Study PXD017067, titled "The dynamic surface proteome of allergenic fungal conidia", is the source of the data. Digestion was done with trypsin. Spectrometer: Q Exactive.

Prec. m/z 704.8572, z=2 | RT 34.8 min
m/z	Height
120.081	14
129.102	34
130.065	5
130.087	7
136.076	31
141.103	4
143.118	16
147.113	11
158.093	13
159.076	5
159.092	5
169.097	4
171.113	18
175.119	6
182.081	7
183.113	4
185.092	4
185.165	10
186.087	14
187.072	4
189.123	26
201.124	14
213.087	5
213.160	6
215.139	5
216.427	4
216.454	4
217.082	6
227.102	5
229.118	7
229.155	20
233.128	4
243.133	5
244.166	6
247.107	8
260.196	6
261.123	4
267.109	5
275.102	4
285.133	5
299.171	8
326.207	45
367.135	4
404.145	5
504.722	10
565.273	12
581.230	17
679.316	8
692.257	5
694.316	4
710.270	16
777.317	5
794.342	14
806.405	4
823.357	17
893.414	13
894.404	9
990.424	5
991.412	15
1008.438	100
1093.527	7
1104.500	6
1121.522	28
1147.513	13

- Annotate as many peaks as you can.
  158.09 -> a2+; 171.11 -> y2-H2O+; 186.09 -> b2+; 189.12 -> y2+; 299.17 -> b3+; 367.14 -> internal HND; 504.72 -> b9++; 565.27 -> b5+; 679.32 -> b6+; 777.32 -> b7-NH3+; 794.34 -> b7+; 893.41 -> b8+; 990.42 -> b9-H2O+; 991.41 -> b9-NH3+; 1008.44 -> b9+; 1093.53 -> a10+; 1104.50 -> b10-NH3+; 1121.52 -> b10+

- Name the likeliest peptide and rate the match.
  NAIEHNDVDIVAV - 99%

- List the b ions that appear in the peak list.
  b2, b3, b5, b6, b7, b8, b9 and b10.